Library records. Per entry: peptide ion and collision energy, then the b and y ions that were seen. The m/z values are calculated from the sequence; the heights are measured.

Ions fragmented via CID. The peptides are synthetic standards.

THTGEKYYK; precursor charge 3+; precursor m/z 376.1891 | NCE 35
[120.061]=17 = b2^2+
[147.113]=150 = y1
[170.584]=9 = b3^2+
[199.095]=61 = b4^2+
[237.123]=141 = y3^2+
[239.114]=546 = b2
[301.171]=452 = y4^2+
[310.176]=133 = y2
[327.664]=198 = b6^2+
[340.162]=492 = b3
[365.692]=679 = y5^2+
[394.203]=503 = y6^2+
[397.183]=151 = b4
[409.196]=289 = b7^2+
[444.727]=1000 = y7^2+
[473.239]=590 = y3
[490.727]=441 = b8^2+
[513.256]=457 = y8^2+
[526.226]=305 = b5
[601.334]=80 = y4
[654.321]=59 = b6
[787.398]=16 = y6
[817.384]=6 = b7

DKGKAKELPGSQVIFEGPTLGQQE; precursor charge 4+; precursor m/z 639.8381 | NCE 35
[210.131]=2 = b6^3+
[215.126]=13 = b4^2+
[244.129]=20 = b2
[253.145]=3 = b7^3+
[276.119]=132 = y2
[290.840]=1 = b8^3+
[301.151]=5 = b3
[323.191]=9 = b9^3+
[342.198]=11 = b10^3+
[371.208]=9 = b11^3+
[379.214]=11 = b7^2+
[404.178]=26 = y3
[413.895]=21 = b12^3+
[429.246]=27 = b4
[435.756]=28 = b8^2+
[446.917]=133 = b13^3+
[461.199]=241 = y4
[484.282]=8 = b9^2+
[500.283]=18 = b5
[556.309]=33 = b11^2+
[574.283]=94 = y5
[576.649]=899 = b16^3+
[620.338]=57 = b12^2+
[628.378]=77 = b6
[661.690]=183 = b19^3+
[669.872]=189 = b13^2+
[675.331]=62 = y6
[718.392]=288 = b21^3+
[726.414]=558 = b14^2+
[752.734]=76 = y21^3+
[757.420]=55 = b7
[772.384]=418 = y7
[799.949]=225 = b15^2+
[803.764]=1000 = b23^3+
[814.439]=33 = y23^3+
[829.405]=362 = y8
[864.470]=397 = b16^2+
[870.504]=27 = b8
[892.981]=485 = b17^2+
[941.507]=26 = b18^2+
[958.448]=78 = y9
[967.557]=8 = b9
[992.031]=29 = b19^2+
[1024.579]=3 = b10
[1048.573]=9 = b20^2+
[1064.550]=2 = y20^2+
[1077.084]=10 = b21^2+
[1105.516]=65 = y10
[1111.611]=1 = b11
[1128.597]=1 = y21^2+
[1141.113]=14 = b22^2+
[1218.600]=6 = y11
[1221.155]=2 = y23^2+
[1239.669]=1 = b12

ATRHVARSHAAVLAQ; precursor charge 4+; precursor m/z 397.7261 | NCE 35
[147.076]=51 = y1
[173.092]=1 = b2
[218.114]=12 = y2
[283.164]=1 = b5^2+
[293.835]=1 = b8^3+
[331.198]=2 = y3
[355.203]=1 = y7^2+
[363.200]=6 = b10^3+
[374.884]=2 = y11^3+
[386.879]=60 = b11^3+
[419.902]=137 = b12^3+
[430.266]=1 = y4
[457.597]=683 = b13^3+
[466.252]=1 = b4
[481.276]=1000 = b14^3+
[501.303]=2 = y5
[506.287]=1 = y14^3+
[508.778]=4 = b9^2+
[544.297]=1 = b10^2+
[561.823]=1 = y11^2+
[565.320]=1 = b5
[579.816]=13 = b11^2+
[629.350]=61 = b12^2+
[685.892]=75 = b13^2+
[721.410]=2 = b14^2+

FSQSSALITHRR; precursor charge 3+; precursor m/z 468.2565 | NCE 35
[166.114]=2 = y2^2+
[175.119]=6 = y1
[234.643]=3 = y3^2+
[235.108]=100 = b2
[285.167]=5 = y4^2+
[331.220]=6 = y2
[341.709]=7 = y5^2+
[363.166]=12 = b3
[398.251]=46 = y6^2+
[433.770]=29 = y7^2+
[450.198]=39 = b4
[477.286]=79 = y8^2+
[520.802]=451 = y9^2+
[537.230]=5 = b5
[569.327]=3 = y4
[584.831]=1000 = y10^2+
[608.267]=6 = b6
[614.825]=8 = b11^2+
[628.347]=516 = y11^2+
[682.411]=1 = y5
[721.352]=3 = b7
[795.495]=2 = y6
[834.436]=1 = b8
[1040.596]=1 = y9

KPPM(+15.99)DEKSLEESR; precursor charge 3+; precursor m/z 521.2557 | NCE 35
[162.108]=1 = b3^2+
[175.119]=14 = y1
[196.100]=3 = y3^2+
[226.155]=43 = b2
[260.622]=4 = y4^2+
[262.151]=289 = y2
[317.164]=6 = y5^2+
[323.208]=8 = b3
[357.660]=6 = b6^2+
[360.680]=39 = y6^2+
[391.194]=115 = y3
[421.707]=43 = b7^2+
[424.727]=63 = y7^2+
[465.223]=57 = b8^2+
[470.243]=25 = b4
[489.249]=744 = y8^2+
[520.236]=7 = y4
[546.762]=11 = y9^2+
[585.270]=409 = b5
[586.287]=131 = b10^2+
[620.280]=21 = y10^2+
[633.320]=121 = y5
[650.808]=210 = b11^2+
[668.806]=543 = y11^2+
[694.324]=12 = b12^2+
[714.313]=108 = b6
[717.332]=1000 = y12^2+
[720.352]=251 = y6
[842.408]=110 = b7
[848.447]=11 = y7
[929.440]=2 = b8
[977.490]=8 = y8
[1042.524]=1 = b9
[1092.517]=3 = y9
[1239.552]=1 = y10
[1336.605]=1 = y11

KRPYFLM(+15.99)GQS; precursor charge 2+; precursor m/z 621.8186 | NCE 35
[234.108]=21 = y2
[285.203]=172 = b2
[291.130]=18 = y3
[382.256]=6 = b3
[403.240]=19 = b6^2+
[438.165]=44 = y4
[476.757]=76 = b7^2+
[505.268]=62 = b8^2+
[545.319]=87 = b4
[551.249]=84 = y5
[557.771]=31 = y9^2+
[569.297]=1000 = b9^2+
[692.388]=139 = b5
[698.318]=40 = y6
[805.472]=188 = b6
[861.381]=16 = y7
[952.507]=191 = b7
[958.434]=365 = y8
[1009.529]=71 = b8
[1114.535]=37 = y9
[1137.587]=3 = b9

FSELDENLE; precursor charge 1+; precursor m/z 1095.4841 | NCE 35
[364.150]=11 = b3
[375.187]=13 = y3
[477.234]=29 = b4
[504.230]=34 = y4
[592.261]=88 = b5
[619.257]=62 = y5
[721.304]=165 = b6
[732.341]=73 = y6
[835.347]=259 = b7
[861.384]=60 = y7
[948.416]=1000 = y8
[948.431]=1000 = b8

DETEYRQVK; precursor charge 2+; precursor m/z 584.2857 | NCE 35
[245.077]=124 = b2
[246.181]=38 = y2
[346.124]=46 = b3
[347.206]=87 = y5^2+
[374.240]=20 = y3
[397.669]=12 = b6^2+
[411.727]=44 = y6^2+
[461.699]=14 = b7^2+
[462.251]=783 = y7^2+
[475.167]=27 = b4
[511.233]=27 = b8^2+
[526.772]=1000 = y8^2+
[530.341]=117 = y4
[638.230]=8 = b5
[693.404]=365 = y5
[794.332]=86 = b6
[822.447]=157 = y6
[922.390]=167 = b7
[923.495]=255 = y7
[1021.458]=370 = b8
[1052.537]=1 = y8

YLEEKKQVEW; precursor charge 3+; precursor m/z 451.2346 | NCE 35
[205.097]=105 = y1
[277.155]=165 = b2
[332.171]=1 = b5^2+
[334.140]=10 = y2
[345.184]=1 = y5^2+
[396.219]=4 = b6^2+
[406.197]=26 = b3
[409.232]=41 = y6^2+
[433.208]=25 = y3
[460.248]=9 = b7^2+
[473.753]=66 = y7^2+
[509.782]=33 = b8^2+
[535.240]=16 = b4
[538.275]=1000 = y8^2+
[561.267]=9 = y4
[574.303]=382 = b9^2+
[594.817]=578 = y9^2+
[663.335]=3 = b5
[689.362]=9 = y5
[791.430]=3 = b6
[817.457]=5 = y6
[919.488]=2 = b7
[946.499]=1 = y7
[1018.557]=1 = b8
[1075.542]=1 = y8

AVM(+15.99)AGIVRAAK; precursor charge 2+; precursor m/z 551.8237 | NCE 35
[171.113]=33 = b2
[218.150]=23 = y2
[289.187]=39 = y3
[318.148]=167 = b3
[329.224]=3 = y6^2+
[389.185]=59 = b4
[407.734]=22 = b8^2+
[443.252]=65 = b9^2+
[445.288]=159 = y4
[446.207]=109 = b5
[466.771]=1000 = y9^2+
[478.771]=23 = b10^2+
[516.305]=98 = y10^2+
[544.357]=194 = y5
[559.291]=48 = b6
[657.441]=166 = y6
[658.359]=69 = b7
[714.462]=490 = y7
[785.499]=434 = y8
[814.460]=45 = b8
[885.497]=52 = b9
[932.535]=108 = y9
[956.535]=201 = b10
[1031.603]=1 = y10